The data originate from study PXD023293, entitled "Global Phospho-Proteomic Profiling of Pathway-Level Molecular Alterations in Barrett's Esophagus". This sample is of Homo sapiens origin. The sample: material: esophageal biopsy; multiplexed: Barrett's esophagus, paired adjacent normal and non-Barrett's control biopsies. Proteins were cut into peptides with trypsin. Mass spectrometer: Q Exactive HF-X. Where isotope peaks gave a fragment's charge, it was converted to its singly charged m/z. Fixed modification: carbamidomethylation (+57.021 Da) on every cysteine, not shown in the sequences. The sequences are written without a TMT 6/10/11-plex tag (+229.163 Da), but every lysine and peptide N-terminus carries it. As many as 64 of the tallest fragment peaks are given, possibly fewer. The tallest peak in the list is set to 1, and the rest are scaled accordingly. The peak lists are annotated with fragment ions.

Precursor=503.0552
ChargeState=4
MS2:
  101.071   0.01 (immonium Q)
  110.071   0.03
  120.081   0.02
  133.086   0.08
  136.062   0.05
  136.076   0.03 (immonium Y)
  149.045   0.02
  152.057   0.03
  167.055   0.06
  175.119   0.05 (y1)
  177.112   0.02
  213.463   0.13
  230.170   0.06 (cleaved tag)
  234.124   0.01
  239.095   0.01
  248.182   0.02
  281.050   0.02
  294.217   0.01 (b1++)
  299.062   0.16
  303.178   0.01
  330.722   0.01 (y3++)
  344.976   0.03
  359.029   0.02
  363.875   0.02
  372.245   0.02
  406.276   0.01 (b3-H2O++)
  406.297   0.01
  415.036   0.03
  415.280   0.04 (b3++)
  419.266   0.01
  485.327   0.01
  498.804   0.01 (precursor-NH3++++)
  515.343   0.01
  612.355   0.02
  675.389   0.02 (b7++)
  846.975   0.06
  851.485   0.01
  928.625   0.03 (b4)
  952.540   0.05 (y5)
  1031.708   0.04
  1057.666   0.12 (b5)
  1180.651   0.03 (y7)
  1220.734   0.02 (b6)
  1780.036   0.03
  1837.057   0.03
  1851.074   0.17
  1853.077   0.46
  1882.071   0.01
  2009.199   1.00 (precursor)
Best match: KLEVEYEQKR (0.90)
PTMs: only the fixed ones | Precursor mass error: -0.4 ppm | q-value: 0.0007 | Protein: WW domain-binding protein 11 (WBP11, Q9Y2W2) | Protein positions: 109-118 | Species: Homo sapiens | Observed mass: 2008.192 Da